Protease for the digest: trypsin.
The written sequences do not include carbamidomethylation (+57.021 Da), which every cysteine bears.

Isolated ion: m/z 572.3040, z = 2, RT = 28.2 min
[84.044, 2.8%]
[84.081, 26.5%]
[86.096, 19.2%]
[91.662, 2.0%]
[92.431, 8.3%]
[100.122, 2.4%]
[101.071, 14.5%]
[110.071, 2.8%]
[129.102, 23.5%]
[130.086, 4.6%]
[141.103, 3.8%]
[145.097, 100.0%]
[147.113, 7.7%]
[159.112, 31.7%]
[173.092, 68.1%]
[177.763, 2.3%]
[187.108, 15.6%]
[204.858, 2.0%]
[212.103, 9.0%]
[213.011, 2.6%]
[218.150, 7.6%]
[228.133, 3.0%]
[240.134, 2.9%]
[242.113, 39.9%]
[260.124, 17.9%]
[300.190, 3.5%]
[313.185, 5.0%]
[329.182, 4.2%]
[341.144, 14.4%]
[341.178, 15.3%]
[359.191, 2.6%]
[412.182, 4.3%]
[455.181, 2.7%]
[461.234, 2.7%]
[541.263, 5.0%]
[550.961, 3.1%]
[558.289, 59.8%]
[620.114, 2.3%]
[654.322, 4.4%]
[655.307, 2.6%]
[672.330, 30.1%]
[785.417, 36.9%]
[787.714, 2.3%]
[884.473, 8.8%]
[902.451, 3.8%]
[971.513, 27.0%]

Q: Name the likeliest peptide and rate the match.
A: TASVLNPNEAK
Reliability: 0.99
Could also be: none in contention

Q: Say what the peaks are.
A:
84.044: imm. E-H2O
84.081: imm. K-NH3
86.096: imm. L/I
129.102: y1-H2O
130.086: y1-NH3
145.097: a2
147.113: y1
159.112: internal SV-CO
173.092: b2
187.108: internal SV
212.103: internal NP
218.150: y2
228.133: internal LN
242.113: b3-H2O
260.124: b3
300.190: internal SVL
329.182: y3-H2O
341.144: internal PNE
341.178: b4-H2O
359.191: b4
412.182: internal PNEA
461.234: y4
541.263: y5-NH3
558.289: y5
654.322: y6-H2O
655.307: y6-NH3
672.330: y6
785.417: y7
884.473: y8
971.513: y9

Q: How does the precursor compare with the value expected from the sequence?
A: theoretical_mz=572.3039; error=+0.3 ppm.

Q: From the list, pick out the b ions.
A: b2, b3 and b4.